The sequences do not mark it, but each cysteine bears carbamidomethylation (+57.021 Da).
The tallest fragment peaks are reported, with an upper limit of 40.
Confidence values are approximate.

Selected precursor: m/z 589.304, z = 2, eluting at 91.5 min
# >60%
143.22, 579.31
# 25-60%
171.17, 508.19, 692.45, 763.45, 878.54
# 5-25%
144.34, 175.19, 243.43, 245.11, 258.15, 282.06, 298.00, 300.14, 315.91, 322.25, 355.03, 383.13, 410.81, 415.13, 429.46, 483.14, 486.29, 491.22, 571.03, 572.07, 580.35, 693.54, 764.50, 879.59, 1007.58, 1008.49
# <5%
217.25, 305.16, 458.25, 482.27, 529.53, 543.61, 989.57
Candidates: {"GLEDAIAWFR": "near certain"}
Modifications: none
Chemical formula: C55H80N14O15
Theoretical neutral mass: 1176.5928 Da
Matched intensity: 80%
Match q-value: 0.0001
Precursor neutral mass: 1176.593 Da
Ion assignments: a2 at 143.22 | b2 at 171.17 | y1 at 175.19 | b3-H2O at 282.06 | b3 at 300.14 | y2-NH3 at 305.16 | y2 at 322.25 | b4 at 415.13 | a5 at 458.25 | b5 at 486.29 | y3-NH3 at 491.22 | y3 at 508.19 | y4 at 579.31 | y5 at 692.45 | y5 M+1 at 693.54 | y6 at 763.45 | y6 M+1 at 764.50 | y7 at 878.54 | y7 M+1 at 879.59 | y8-H2O at 989.57 | y8 at 1007.58 | y8 M+1 at 1008.49

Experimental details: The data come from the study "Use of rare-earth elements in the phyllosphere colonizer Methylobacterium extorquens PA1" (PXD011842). The sample comes from Methylorubrum extorquens PA1. The protein sample was treated with trypsin for digestion. Instrument = Orbitrap Fusion; fragmentation = HCD. Low-resolution MS/MS; allow 0.5 m/z on fragment masses.